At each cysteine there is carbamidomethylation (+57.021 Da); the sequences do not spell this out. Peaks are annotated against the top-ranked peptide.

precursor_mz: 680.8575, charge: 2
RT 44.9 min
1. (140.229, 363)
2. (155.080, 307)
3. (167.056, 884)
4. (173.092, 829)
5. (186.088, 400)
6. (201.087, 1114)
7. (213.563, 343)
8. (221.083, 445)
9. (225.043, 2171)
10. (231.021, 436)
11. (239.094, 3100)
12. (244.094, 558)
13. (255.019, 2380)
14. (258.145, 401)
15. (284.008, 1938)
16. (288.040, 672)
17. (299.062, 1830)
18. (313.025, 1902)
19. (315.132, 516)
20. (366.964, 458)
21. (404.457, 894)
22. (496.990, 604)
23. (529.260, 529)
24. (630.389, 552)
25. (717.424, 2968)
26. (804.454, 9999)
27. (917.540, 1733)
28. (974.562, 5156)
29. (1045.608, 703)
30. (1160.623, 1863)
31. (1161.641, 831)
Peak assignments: 173.092 a(2), 201.087 b(2), 244.094 int N(+0.98)AG, 258.145 int GLS, 630.389 y(6), 717.424 y(7), 804.454 y(8), 917.540 y(9), 974.562 y(10), 1160.623 y(12)
Top candidate: AEN(+0.98)AGLSSTAGLLR (98%)
Mods: deamidation on N3; Calculated mass: 1359.6994 Da; From protein: Transcription factor JunB (JUNB, P17275); Protein's organism: Homo sapiens; Residues the ladder does not order: A1-E2, N3-A4, T9-R14

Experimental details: The biological material was derived from Homo sapiens. The protease used was trypsin. Which fragmentation method? HCD.